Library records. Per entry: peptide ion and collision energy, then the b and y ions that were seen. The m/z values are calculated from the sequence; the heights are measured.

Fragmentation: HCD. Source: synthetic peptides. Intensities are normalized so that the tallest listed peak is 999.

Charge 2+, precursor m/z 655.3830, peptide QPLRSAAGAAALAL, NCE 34
132.1019 355 y1
203.1390 430 y2
226.1186 19 b2
316.2231 55 y3
339.2027 18 b3
391.2194 20 b8(2+)
426.7379 185 b9(2+)
462.2565 527 b10(2+)
495.3038 21 b4
497.7751 249 b11(2+)
554.3171 28 b12(2+)
589.8356 29 b13(2+)
653.3729 44 b6
724.4100 91 b7
781.4315 22 b8
852.4686 153 b9
923.5057 317 b10
994.5428 999 b11
1107.6270 166 b12
1178.6641 33 b13

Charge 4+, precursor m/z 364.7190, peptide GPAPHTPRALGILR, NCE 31
155.0815 222 b2
175.1190 509 y1
226.1186 85 b3
288.2030 398 y2
378.5682 506 y10(3+)
401.2871 108 y3
410.9192 354 y11(3+)
434.5982 140 y12(3+)
448.2954 999 y8(2+)
458.3085 194 y4
498.8193 619 y9(2+)
567.3488 643 y10(2+)
571.3926 98 y5
615.8751 319 y11(2+)
642.4297 89 y6
651.3937 117 y12(2+)

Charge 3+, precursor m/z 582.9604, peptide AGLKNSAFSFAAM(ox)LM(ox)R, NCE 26
175.1190 112 y1
291.6405 36 y4(2+)
321.6821 61 b7(2+)
322.1544 103 y2
327.1591 175 y5(2+)
362.6777 161 y6(2+)
435.2384 184 y3
436.2119 162 y7(2+)
438.7323 195 b9(2+)
479.7279 34 y8(2+)
484.2878 25 b5
512.2665 91 b10(2+)
547.7851 131 b11(2+)
571.3198 132 b6
642.3569 527 b7
653.3109 999 y5
713.3634 26 b14(2+)
724.3480 765 y6
789.4254 350 b8
871.4164 275 y7
876.4574 463 b9
958.4485 232 y8
1023.5258 154 b10
1094.5629 67 b11
1165.6000 21 b12

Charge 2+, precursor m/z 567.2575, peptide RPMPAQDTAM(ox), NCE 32
166.0532 999 y1
237.0903 313 y2
254.1611 120 b2
338.1380 43 y3
341.1787 49 b6(2+)
385.2016 194 b3
398.6922 27 b7(2+)
449.2160 81 b8(2+)
553.2915 90 b5
681.3501 195 b6
749.3134 67 y7
796.3770 326 b7
897.4247 362 b8
968.4619 678 b9

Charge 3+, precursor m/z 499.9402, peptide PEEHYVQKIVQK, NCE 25
147.1128 612 y1
227.1026 483 b2
247.1057 113 b4(2+)
328.6374 432 b5(2+)
372.2423 148 y6(2+)
374.2398 134 y3
378.1716 559 b6(2+)
421.7766 148 y7(2+)
442.2009 299 b7(2+)
487.3239 296 y4
493.2041 361 b4
503.3082 335 y8(2+)
506.2484 416 b8(2+)
562.7904 344 b9(2+)
571.8376 334 y9(2+)
612.3246 332 b10(2+)
615.4188 345 y5
636.3589 819 y10(2+)
676.3539 392 b11(2+)
700.8802 999 y11(2+)
743.4774 433 y6
755.3359 224 b6

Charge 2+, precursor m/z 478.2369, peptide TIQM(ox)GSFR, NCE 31
175.1190 160 y1
215.1390 246 b2
322.1874 188 y2
343.1976 67 b3
371.1711 188 y6(2+)
409.2194 51 y3
427.7131 55 y7(2+)
466.2408 499 y4
490.2330 14 b4
613.2762 365 y5
741.3348 999 y6
854.4189 47 y7

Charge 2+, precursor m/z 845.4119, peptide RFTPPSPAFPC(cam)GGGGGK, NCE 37
147.1128 299 y1
204.1343 217 y2
261.1557 193 y3
304.1768 44 b2
318.1772 223 y4
375.1987 228 y5
405.2245 211 b3
432.2201 531 y6
592.2508 301 y7
643.3033 85 y14(2+)
686.3621 223 b6
689.3035 999 y8
836.3719 202 y9
854.4519 321 b8
1001.5203 461 b9
1004.4619 145 y11
1285.5994 89 y14
1315.6252 54 b12
1372.6467 52 b13
1386.6471 39 y15
1429.6681 42 b14

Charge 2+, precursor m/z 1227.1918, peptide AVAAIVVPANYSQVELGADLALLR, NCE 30
171.1128 64 b2
175.1190 52 y1
242.1499 320 b3
288.2030 43 y2
313.1870 716 b4
401.2871 42 y3
426.2711 954 b5
472.3242 55 y4
525.3395 999 b6
585.4083 269 y5
624.4079 145 b7
700.4352 44 y6
771.4723 36 y7
828.4938 139 y8
915.4915 146 y17(2+)
941.5778 129 y9
965.0256 56 y18(2+)
1070.6205 162 y10
1169.6888 93 y11
1297.7474 40 y12
1384.7794 129 y13
1547.8428 58 y14
1661.8857 42 y15
1732.9229 29 y16
1829.9756 653 y17
1929.0439 69 y18

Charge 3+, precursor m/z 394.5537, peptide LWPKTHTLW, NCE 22
205.0972 180 y1
300.1707 259 b2
318.1812 27 y2
393.2189 10 y6(2+)
432.7400 206 b7(2+)
441.7452 999 y7(2+)
489.2820 29 b8(2+)
534.7849 200 y8(2+)
657.3355 20 y5
785.4304 16 y6
864.4727 18 b7
882.4832 13 y7

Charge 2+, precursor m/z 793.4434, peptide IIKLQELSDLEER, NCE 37
175.1190 484 y1
227.1754 146 b2
304.1616 383 y2
355.2704 113 b3
433.2041 53 y3
468.3544 283 b4
546.2882 686 y4
661.3151 125 y5
680.3594 219 y11(2+)
736.9014 24 y12(2+)
748.3472 432 y6
861.4312 510 y7
990.4738 544 y8
1118.5323 879 y9
1231.6165 999 y10
1359.7114 367 y11

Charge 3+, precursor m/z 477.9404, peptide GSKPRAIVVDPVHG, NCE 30
137.0815 19 b3(2+)
145.0608 33 b2
205.1133 12 y4(2+)
213.0982 999 y2
263.6584 18 b5(2+)
299.1770 38 b6(2+)
312.1610 56 y6(2+)
312.1666 56 y3
355.7190 85 b7(2+)
361.6952 19 y7(2+)
405.2532 150 b8(2+)
409.2194 420 y4
454.7874 64 b9(2+)
512.3009 425 b10(2+)
524.2463 167 y5
531.8063 14 y10(2+)
560.8273 162 b11(2+)
580.3328 505 y11(2+)
610.3615 80 b12(2+)
623.3148 191 y6
644.3802 93 y12(2+)
710.4308 129 b7
722.3832 65 y7
809.4992 145 b8
908.5676 34 b9
1023.5945 150 b10

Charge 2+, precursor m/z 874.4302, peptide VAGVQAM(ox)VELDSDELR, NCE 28
171.1128 164 b2
175.1190 110 y1
228.1343 799 b3
288.2030 166 y2
327.2027 403 b4
417.2456 175 y3
455.2613 244 b5
526.2984 177 b6
532.2725 75 y4
611.7846 33 y10(2+)
619.3046 404 y5
647.3032 26 y11(2+)
673.3338 204 b7
711.3325 227 y12(2+)
734.3315 471 y6
760.8667 52 y13(2+)
772.4022 133 b8
789.3774 107 y14(2+)
824.8960 115 y15(2+)
847.4156 529 y7
901.4448 90 b9
976.4582 999 y8
1014.5289 38 b10
1075.5266 698 y9
1129.5558 28 b11
1222.5620 565 y10
1293.5991 822 y11
1421.6577 450 y12
1577.7476 42 y14

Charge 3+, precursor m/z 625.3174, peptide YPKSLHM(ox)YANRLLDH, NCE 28
156.0768 999 y1
261.1234 242 b2
271.1037 223 y2
363.7003 79 b6(2+)
389.2183 154 b3
437.2180 144 b7(2+)
476.2504 45 b4
497.2718 24 y4
501.2618 45 y8(2+)
518.7497 44 b8(2+)
554.2682 41 b9(2+)
574.7795 207 y9(2+)
589.3344 55 b5
643.3090 229 y10(2+)
699.8510 127 y11(2+)
726.3933 87 b6
743.3670 647 y12(2+)
745.8823 57 b12(2+)
767.4158 59 y6
802.4243 134 b13(2+)
807.4145 627 y13(2+)
838.4530 75 y7
855.9409 384 y14(2+)
859.9378 767 b14(2+)
1001.5163 111 y8
1148.5518 33 y9